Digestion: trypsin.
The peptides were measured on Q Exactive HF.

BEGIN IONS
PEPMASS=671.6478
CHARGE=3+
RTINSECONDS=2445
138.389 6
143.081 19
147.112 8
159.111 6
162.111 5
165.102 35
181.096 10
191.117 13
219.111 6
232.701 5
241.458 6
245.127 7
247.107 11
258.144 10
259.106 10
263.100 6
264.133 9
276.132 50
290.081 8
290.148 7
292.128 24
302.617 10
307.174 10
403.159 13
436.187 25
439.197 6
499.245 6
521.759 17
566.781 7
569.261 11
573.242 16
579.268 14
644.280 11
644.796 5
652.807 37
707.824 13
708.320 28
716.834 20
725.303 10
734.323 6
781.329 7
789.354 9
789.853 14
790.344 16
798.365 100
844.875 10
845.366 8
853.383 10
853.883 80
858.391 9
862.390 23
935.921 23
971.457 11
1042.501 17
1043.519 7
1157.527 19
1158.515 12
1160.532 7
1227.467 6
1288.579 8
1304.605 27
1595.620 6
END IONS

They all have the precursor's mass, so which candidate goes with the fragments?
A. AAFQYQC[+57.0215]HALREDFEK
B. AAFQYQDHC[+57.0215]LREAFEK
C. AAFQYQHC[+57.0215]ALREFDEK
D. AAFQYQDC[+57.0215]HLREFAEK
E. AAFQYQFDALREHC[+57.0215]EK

E. Matched b and y ion counts: 10 for A, 10 for B, 10 for C, 10 for D and 17 for E.

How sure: confident
Fragment annotation: 143.081 (b2), 147.112 (y1), 191.117 (int AF-CO), 219.111 (int AF), 258.144 (y2-H2O), 263.100 (int FD), 264.133 (int QY-CO), 276.132 (int FQ), 290.081 (int C[+57.0215]E), 290.148 (b3), 292.128 (int QY), 436.187 (y3), 439.197 (int FQY), 521.759 (y8++), 573.242 (y4), 579.268 (y9++), 652.807 (y10++), 707.824 (y11-H2O++), 708.320 (y11-NH3++), 716.834 (y11++), 789.354 (y12-H2O++), 789.853 (y12-NH3++), 798.365 (y12++), 853.383 (y13-H2O++), 853.883 (y13-NH3++), 858.391 (y6), 862.390 (y13++), 935.921 (y14++), 971.457 (y7), 1042.501 (y8), 1157.527 (y9), 1304.605 (y10)